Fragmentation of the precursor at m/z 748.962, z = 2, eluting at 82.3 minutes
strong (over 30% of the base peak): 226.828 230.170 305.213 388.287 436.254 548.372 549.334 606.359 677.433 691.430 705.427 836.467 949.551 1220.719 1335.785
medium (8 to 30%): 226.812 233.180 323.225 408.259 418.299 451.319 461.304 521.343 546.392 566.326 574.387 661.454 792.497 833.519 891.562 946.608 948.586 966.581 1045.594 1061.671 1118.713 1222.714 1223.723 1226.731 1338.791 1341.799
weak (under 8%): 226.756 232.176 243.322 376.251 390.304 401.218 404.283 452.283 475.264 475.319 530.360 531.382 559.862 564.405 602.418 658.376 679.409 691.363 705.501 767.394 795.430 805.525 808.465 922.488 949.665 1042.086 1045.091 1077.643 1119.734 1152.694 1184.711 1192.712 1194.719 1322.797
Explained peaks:
y2: 548.372
y3: 661.454
y4: 792.497
y5: 891.562
y6: 948.586
y7: 1061.671
b1: 436.254
b2: 549.334
b3: 606.359
b4: 705.427
b5: 836.467
b6: 949.551
b7^2+: 691.430
y2-H2O: 530.360
a1: 408.259
a2: 521.343
a4: 677.433
int. IGVM: 401.218
int. IK[+304.2071]: 546.392
tag ion: 305.213
First choice: [+304.2071]-MIGVMIK[+304.2071]P
Est. probability: 99%
Modifications: a TMTpro tag on the N-terminus and a TMTpro tag on K7
Formula: C56[13C]14H123N11[15N]4O15S2
Calculated monoisotopic mass: 1495.9116 Da
Bond coverage: 7 of 7
From protein: Peptidase C39-like domain-containing protein (Bd1053, Q6MP16)
Protein positions: 373-380
Neutral mass: 1495.909 Da
Order not fixed by the main ion series: none

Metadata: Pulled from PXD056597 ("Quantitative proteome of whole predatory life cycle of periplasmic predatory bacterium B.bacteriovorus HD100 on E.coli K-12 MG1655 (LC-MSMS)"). Sample from Bdellovibrio bacteriovorus HD100. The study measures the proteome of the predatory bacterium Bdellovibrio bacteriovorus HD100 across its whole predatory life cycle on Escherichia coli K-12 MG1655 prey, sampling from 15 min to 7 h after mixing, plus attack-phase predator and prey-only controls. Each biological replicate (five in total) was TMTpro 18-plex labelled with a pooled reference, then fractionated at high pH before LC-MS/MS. The enzyme used for digestion was trypsin. Recorded on Orbitrap Fusion Lumos.